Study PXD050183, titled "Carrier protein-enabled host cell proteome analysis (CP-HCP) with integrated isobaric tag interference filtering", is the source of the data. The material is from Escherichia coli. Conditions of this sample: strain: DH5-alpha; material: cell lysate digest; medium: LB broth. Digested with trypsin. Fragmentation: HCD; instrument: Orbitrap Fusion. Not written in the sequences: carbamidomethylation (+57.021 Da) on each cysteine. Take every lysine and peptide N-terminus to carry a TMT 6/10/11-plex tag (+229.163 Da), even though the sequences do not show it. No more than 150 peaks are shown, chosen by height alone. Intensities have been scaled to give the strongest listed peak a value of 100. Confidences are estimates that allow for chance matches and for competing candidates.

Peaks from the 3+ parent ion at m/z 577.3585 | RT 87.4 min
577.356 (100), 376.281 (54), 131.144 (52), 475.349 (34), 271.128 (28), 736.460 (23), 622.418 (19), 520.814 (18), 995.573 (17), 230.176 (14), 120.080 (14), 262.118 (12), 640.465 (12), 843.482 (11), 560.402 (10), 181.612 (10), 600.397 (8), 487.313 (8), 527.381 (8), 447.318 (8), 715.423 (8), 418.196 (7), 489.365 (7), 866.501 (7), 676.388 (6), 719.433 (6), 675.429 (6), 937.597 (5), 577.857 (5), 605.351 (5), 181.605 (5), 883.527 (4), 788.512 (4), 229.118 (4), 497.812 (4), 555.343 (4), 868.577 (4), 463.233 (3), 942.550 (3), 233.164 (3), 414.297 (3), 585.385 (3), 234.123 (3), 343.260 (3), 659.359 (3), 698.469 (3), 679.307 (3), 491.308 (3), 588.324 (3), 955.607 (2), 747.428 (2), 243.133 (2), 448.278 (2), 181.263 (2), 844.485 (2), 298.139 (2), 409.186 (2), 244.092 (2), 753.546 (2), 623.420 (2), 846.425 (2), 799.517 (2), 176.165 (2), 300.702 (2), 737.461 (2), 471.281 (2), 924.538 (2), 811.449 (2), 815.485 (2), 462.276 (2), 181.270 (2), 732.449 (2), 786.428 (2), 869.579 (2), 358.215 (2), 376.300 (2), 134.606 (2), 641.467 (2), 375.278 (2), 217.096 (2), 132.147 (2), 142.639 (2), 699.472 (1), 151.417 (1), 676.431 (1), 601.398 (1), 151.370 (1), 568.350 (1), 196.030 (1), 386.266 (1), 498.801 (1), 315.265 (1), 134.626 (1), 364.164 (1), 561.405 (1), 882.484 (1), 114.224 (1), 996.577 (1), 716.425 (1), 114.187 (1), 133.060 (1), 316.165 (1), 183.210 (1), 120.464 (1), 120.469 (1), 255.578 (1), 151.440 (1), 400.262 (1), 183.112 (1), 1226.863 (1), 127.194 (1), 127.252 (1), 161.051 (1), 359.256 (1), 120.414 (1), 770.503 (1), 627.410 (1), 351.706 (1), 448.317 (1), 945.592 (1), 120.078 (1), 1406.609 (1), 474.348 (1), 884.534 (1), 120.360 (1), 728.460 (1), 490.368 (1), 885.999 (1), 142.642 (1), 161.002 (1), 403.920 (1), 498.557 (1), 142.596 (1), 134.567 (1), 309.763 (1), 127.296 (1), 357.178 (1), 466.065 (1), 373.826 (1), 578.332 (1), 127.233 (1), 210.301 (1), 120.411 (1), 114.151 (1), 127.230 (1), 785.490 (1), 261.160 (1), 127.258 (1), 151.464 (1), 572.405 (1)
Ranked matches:
1. TGVLDQVLDALK (0.99)
Modified residues: only the fixed ones
Monoisotopic mass: 1729.0391 Da
Bond coverage: 10 of 11
Protein's organism: Escherichia coli
Order not fixed by the main ion series: T1-G2
What each peak is: tag reporter = 131.14 | tag reporter 13C = 132.15 | internal LDQ = 357.18 | y1-17 = 359.26 | y1 = 376.28 | y10(3+) = 448.28 | b3 = 487.31 | y2 = 489.37 | y2 13C = 490.37 | y3 = 560.40 | y3 13C = 561.41 | a4 = 572.41 | prec(3+) = 577.36 | b4 = 600.40 | b4 13C = 601.40 | y4 = 675.43 | y4 13C = 676.43 | b5 = 715.42 | b5 13C = 716.43 | y5-18 = 770.50 | y5 = 788.51 | a6 = 815.49 | b6 = 843.48 | b6 13C = 844.49 | b7-18 = 924.54 | b7 = 942.55